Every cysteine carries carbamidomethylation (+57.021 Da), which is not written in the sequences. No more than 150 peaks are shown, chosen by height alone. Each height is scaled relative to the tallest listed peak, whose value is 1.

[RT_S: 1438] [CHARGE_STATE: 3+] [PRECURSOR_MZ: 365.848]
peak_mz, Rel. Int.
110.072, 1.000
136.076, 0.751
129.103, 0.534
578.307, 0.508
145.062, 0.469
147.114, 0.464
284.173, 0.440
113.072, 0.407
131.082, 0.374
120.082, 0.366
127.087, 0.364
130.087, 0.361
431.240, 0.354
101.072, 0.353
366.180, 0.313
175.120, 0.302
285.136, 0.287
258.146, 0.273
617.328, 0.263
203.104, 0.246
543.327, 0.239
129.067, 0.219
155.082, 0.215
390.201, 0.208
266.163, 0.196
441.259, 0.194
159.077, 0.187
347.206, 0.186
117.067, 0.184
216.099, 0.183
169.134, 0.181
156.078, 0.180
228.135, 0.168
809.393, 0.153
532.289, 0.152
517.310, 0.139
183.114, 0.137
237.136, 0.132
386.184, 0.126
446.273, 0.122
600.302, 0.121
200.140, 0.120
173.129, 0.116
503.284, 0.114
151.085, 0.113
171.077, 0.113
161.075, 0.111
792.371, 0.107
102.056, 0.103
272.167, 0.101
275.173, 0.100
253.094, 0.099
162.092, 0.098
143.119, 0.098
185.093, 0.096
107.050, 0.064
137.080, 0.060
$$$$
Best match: ASGANYTFHK
Estimated probability: 99%
Modified residues: none
Explained intensity: 43%
Backbone bonds with an ion: 7 of 9
Protein: Drebrin-like protein (DBNL, A0A5F5PJ10)
Residues: 271-280
Taxon: Equus caballus
Observed mass: 1094.522 Da
Peak assignments: 147.11: y1, 284.17: y2, 431.24: y3, 532.29: y4, 809.39: y6, 159.08: b2, 216.10: b3, 129.10: y1-H2O, 130.09: y1-NH3, 266.16: y2-H2O, 792.37: y6-NH3, 131.08: a2, 386.18: int(TFH), 110.07: imm. H, 120.08: imm. F, 136.08: imm. Y, 137.08: imm. Y 13C

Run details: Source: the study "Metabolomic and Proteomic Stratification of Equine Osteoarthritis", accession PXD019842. Source organism: Equus caballus. Conditions of this sample: material: synovial fluid; extract: ProteoMiner depleted. For digestion, trypsin was used. Data acquired on Q Exactive.